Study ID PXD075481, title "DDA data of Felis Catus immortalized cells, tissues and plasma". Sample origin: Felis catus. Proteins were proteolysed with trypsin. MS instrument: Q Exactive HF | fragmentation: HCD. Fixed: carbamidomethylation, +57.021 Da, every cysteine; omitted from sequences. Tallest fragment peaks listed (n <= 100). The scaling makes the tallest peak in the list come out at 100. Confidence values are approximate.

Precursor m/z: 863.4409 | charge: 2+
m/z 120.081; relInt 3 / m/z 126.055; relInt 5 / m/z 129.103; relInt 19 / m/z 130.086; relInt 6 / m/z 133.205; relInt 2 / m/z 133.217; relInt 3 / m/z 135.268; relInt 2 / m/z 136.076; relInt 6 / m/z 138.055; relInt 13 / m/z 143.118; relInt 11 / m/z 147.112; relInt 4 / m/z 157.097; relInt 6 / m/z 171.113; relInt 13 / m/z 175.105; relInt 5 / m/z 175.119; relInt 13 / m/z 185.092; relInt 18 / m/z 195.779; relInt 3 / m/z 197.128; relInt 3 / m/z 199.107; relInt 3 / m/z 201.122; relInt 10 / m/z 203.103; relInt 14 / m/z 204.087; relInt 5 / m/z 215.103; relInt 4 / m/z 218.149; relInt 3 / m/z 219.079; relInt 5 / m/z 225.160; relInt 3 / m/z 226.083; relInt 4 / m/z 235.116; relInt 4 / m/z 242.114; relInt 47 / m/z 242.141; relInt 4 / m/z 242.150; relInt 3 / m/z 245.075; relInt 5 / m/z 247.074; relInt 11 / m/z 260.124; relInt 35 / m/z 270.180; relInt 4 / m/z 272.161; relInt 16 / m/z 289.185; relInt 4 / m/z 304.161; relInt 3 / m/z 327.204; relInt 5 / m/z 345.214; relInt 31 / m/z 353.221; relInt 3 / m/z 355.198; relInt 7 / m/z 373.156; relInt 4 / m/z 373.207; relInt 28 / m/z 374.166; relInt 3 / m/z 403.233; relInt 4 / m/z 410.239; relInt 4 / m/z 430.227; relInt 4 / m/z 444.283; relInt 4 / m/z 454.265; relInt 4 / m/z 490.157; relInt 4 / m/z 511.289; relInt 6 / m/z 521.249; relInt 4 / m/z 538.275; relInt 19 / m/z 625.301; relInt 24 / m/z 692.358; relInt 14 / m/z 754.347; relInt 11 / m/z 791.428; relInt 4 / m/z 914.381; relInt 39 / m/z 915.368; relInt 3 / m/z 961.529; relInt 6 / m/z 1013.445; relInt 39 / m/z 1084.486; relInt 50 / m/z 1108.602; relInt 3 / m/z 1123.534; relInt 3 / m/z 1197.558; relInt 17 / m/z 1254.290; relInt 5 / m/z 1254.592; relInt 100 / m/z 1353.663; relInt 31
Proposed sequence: TTGLVGLAVCESPHER (confident)
Formula: C72H120N22O25S; Calculated mass: 1724.8516 Da; Precursor error: +9.1 ppm; Matched intensity: 77%; Bonds covered: 13 of 15; From protein: NADH dehydrogenase [ubiquinone] 1 alpha subcomplex subunit 5 (NDUFA5, A0ABI7W182); Precursor neutral mass: 1724.867 Da; Residues the ladder does not order: P13-H14
Peak annotations:
int(VG-CO): 129.103
int(GL-CO): 143.118
int(VG): 157.097
int(GL): 171.113
a2: 175.105
y1: 175.119
b2-H2O: 185.092
b2: 203.103
b3-H2O: 242.114
int(GLA): 242.150
b3: 260.124
int(GLV): 270.180
int(TGL): 272.161
y2: 304.161
int(GLVG): 327.204
a4: 345.214
b4-H2O: 355.198
b4: 373.207
b5-H2O: 454.265
b6-H2O: 511.289
y4-NH3: 521.249
y4: 538.275
y5: 625.301
y6: 754.347
y7: 914.381
y8: 1013.445
y9: 1084.486
y10: 1197.558
y11: 1254.592
y12: 1353.663
Probably mixed in: MDENEFVAVTSTNAAK/2 at m/z 863.92, with y1 147.112, y2 218.149, b2 247.074, y3 289.185, b4 490.157, y7 692.358, y8 791.428, y10 961.529, y11 1108.602